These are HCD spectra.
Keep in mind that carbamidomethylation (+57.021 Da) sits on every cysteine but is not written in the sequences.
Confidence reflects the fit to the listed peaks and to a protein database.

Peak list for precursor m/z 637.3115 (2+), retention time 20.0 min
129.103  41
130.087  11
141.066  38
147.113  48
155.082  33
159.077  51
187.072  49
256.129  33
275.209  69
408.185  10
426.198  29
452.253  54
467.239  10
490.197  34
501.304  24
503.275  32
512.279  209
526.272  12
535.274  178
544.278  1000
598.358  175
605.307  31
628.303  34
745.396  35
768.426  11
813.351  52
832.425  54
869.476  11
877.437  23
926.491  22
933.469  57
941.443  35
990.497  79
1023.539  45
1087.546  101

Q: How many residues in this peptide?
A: Length: 12 residues.

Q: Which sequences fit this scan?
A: {"GEPGTSM[Oxidation]PPEKK": "very high"}

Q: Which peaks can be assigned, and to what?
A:
y1-H2O: 129.103
y1-NH3: 130.087
y1: 147.113
internal PG: 155.082
a2: 159.077
b2: 187.072
a3: 256.129
y2: 275.209
internal PPEK: 452.253
y8++: 467.239
internal PGTSM[Oxidation]: 490.197
y4: 501.304
y10-CH4SO++: 512.279
y10-H2O++: 535.274
y10++: 544.278
y5: 598.358
p-CH4SO++: 605.307
p-H2O++: 628.303
y6: 745.396
y7-CH4SO: 768.426
y7: 832.425
y8-CH4SO: 869.476
y9-CH4SO: 926.491
y8: 933.469
y9: 990.497
y10: 1087.546

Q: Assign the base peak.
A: The ion y10++ accounts for m/z 544.278: the last 10 residues (PGTSMPPEKK), charge 2+.